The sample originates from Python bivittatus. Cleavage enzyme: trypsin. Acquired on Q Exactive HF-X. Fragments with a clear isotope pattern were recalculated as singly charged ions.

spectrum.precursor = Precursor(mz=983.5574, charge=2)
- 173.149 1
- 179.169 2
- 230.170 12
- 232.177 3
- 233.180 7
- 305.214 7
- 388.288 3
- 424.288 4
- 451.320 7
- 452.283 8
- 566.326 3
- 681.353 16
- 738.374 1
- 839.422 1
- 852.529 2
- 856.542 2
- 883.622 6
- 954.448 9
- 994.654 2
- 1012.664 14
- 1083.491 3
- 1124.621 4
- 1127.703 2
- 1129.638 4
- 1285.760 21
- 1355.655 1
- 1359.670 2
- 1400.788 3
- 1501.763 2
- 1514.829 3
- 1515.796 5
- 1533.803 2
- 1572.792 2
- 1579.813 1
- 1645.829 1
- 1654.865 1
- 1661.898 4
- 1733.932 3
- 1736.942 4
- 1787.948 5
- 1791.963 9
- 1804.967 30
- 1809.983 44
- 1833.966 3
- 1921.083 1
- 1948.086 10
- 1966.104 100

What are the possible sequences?
(+304.21)-FNDGTDEK(+304.21)K(+304.21) [99%]

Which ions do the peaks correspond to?
305.21 cleaved tag
424.29 a1
451.32 y1
452.28 b1
566.33 b2
681.35 b3
738.37 b4
839.42 b5
883.62 y2
954.45 b6
994.65 y3-H2O
1012.66 y3
1083.49 b7
1285.76 y6
1400.79 y7
1514.83 y8
1515.80 b8
1966.10 prec

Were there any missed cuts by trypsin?
1, namely after K8.

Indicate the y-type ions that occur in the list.
y1, y2, y3, y6, y7 and y8.